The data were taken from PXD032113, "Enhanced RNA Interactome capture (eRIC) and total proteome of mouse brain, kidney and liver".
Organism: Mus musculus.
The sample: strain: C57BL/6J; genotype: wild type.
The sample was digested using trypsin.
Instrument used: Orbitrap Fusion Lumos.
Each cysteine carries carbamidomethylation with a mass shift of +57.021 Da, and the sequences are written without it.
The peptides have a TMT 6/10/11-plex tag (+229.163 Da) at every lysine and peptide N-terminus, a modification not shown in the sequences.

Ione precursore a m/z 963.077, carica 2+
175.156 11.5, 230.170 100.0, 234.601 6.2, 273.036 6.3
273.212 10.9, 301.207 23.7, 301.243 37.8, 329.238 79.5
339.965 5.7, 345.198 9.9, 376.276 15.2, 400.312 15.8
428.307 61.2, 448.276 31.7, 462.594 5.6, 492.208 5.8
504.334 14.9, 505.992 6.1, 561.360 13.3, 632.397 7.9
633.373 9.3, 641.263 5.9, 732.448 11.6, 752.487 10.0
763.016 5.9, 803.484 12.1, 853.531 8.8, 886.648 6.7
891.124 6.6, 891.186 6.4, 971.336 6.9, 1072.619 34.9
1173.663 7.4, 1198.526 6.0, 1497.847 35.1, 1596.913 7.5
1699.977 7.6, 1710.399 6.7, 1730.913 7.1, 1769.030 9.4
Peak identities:
m/z 376.28: y1 +K
m/z 504.33: y2 +Q
m/z 633.37: y3 +E
m/z 732.45: y4 +V
m/z 803.48: y5 +A
m/z 1072.62: y8 +PTA
m/z 1173.66: y9 +T
m/z 1497.85: y12 +PIN
m/z 1596.91: y13 +V
m/z 329.24: b1 +V
m/z 428.31: b2 +V
m/z 752.49: b5 +PIN
m/z 853.53: b6 +T
m/z 301.24: a1
m/z 400.31: a2
m/z 230.17: intact tag
Peptide matches: {"VVPINTPTAAVEQK": "99%"}
Formula: C81[13C]8H151N19[15N]2O25 | Calculated mass: 1924.1399 Da | Matched intensity: 68% | Bonds covered: 9 of 13 | Protein: tRNA (34-2'-O)-methyltransferase regulator WDR6 (Wdr6, Q99ME2) | Location: 419-432 | Order not fixed by the main ion series: P3-N5, P7-A9